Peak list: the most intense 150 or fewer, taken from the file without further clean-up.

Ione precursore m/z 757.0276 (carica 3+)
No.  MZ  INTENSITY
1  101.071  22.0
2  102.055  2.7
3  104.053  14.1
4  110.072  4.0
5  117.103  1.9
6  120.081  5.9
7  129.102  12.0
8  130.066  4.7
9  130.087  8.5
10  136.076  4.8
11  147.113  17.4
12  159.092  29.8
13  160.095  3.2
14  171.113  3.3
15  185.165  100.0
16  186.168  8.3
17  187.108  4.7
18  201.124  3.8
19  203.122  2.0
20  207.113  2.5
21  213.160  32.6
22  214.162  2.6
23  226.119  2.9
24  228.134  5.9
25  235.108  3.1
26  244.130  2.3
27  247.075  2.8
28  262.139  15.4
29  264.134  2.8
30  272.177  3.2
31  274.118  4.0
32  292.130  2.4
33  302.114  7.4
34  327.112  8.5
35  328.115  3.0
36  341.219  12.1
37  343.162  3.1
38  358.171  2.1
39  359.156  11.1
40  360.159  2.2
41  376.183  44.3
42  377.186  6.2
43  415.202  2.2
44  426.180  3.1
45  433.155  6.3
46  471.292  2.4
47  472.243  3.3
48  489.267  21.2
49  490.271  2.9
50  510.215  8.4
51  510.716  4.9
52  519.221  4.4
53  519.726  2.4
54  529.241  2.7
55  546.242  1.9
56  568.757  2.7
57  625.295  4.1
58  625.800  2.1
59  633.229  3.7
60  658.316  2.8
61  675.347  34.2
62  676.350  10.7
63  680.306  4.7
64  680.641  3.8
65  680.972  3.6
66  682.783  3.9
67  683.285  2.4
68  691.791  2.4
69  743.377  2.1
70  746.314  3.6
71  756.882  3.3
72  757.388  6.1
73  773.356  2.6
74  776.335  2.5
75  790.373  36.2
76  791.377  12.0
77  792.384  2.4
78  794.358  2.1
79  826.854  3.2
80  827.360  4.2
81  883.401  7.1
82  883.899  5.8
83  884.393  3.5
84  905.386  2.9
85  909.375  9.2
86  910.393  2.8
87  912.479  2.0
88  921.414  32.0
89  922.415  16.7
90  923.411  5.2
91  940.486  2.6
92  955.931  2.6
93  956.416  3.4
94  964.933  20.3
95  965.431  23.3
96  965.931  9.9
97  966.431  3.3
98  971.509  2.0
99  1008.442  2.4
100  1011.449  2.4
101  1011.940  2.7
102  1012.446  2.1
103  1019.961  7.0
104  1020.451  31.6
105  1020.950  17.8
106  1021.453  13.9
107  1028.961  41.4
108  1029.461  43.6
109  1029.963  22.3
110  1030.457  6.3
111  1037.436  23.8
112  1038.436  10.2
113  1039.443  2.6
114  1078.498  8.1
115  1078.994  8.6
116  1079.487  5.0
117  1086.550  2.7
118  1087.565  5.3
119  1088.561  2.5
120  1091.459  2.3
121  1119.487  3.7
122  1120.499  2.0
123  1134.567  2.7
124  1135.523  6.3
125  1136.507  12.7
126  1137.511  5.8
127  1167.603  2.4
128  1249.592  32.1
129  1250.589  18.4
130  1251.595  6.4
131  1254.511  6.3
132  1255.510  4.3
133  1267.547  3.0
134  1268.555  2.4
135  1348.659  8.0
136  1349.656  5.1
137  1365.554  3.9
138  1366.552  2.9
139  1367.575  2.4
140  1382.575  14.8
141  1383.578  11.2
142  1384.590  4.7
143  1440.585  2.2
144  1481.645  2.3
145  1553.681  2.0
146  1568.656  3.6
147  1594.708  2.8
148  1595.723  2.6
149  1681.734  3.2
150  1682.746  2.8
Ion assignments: 147.113 -> y1 +K | 262.139 -> y2 +D | 376.183 -> y3 +N | 489.267 -> y4 +I | 675.347 -> y5 +W | 790.373 -> y6 +D | 921.414 -> y7 +M | 1367.575 -> y11 | 826.854 -> y13++ +RE | 883.401 -> y14++ +L | 964.933 -> y15++ +Y | 1028.961 -> y16++ +Q | 1078.498 -> y17++ +V | 213.160 -> b2 +LV | 341.219 -> b3 +Q | 1134.567 -> b9 | 1249.592 -> b10 +D | 625.295 -> b10++ | 1348.659 -> b11 +V | 129.102 -> y1-H2O | 130.087 -> y1-NH3 | 244.130 -> y2-H2O | 358.171 -> y3-H2O | 359.156 -> y3-NH3 | 472.243 -> y4-NH3 | 658.316 -> y5-NH3 | 955.931 -> y15-H2O++ | 956.416 -> y15-NH3++ | 1019.961 -> y16-H2O++ | 1020.451 -> y16-NH3++ | 185.165 -> a2 | 228.134 -> internal-VQ | 247.075 -> internal-MD | 264.134 -> internal-QY-CO | 274.118 -> internal-DW-CO | 292.130 -> internal-QY | 302.114 -> internal-DW | 343.162 -> internal-IND | 433.155 -> internal-MDW | 529.241 -> internal-DWIN | 546.242 -> internal-MDWI | 101.071 -> imm. Q | 102.055 -> imm. E | 104.053 -> imm. M | 136.076 -> imm. Y | 159.092 -> imm. W | 160.095 -> imm. W isotope | 186.168 -> a2 isotope | 214.162 -> b2 isotope | 360.159 -> y3-NH3 isotope | 377.186 -> y3 isotope | 490.271 -> y4 isotope | 625.800 -> b10++ isotope | 676.350 -> y5 isotope | 791.377 -> y6 isotope | 792.384 -> y6 2nd isotope | 827.360 -> y13++ isotope | 883.899 -> y14++ isotope | 884.393 -> y14++ 2nd isotope | 922.415 -> y7 isotope | 923.411 -> y7 2nd isotope | 965.431 -> y15++ isotope | 965.931 -> y15++ 2nd isotope | 966.431 -> y15++ 3rd isotope | 1020.950 -> y16-NH3++ isotope | 1021.453 -> y16-NH3++ 2nd isotope | 1029.461 -> y16++ isotope | 1029.963 -> y16++ 2nd isotope | 1030.457 -> y16++ 3rd isotope | 1078.994 -> y17++ isotope | 1079.487 -> y17++ 2nd isotope | 1250.589 -> b10 isotope | 1251.595 -> b10 2nd isotope | 1349.656 -> b11 isotope
Possible identities:
#1 LVQYLRECEDVMDWINDK (confidence 99%)
Modifications: none
Formula: C99H153N25O32S2
Precursor error: +2.4 ppm
Neutral mass: 2268.061 Da
Order not shown by the fragments: R6-E7, C8-E9

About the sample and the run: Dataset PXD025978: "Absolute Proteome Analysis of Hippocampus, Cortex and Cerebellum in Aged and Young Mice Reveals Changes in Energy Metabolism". The sample is from Mus musculus. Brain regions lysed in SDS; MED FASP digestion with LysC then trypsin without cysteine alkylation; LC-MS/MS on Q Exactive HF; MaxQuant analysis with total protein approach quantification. The sample: strain: C57BL/10J; extract: SDS lysate, MED FASP LysC and trypsin digest. Digestion enzyme: trypsin. Instrument used: Q Exactive HF. Fragmentation used: HCD.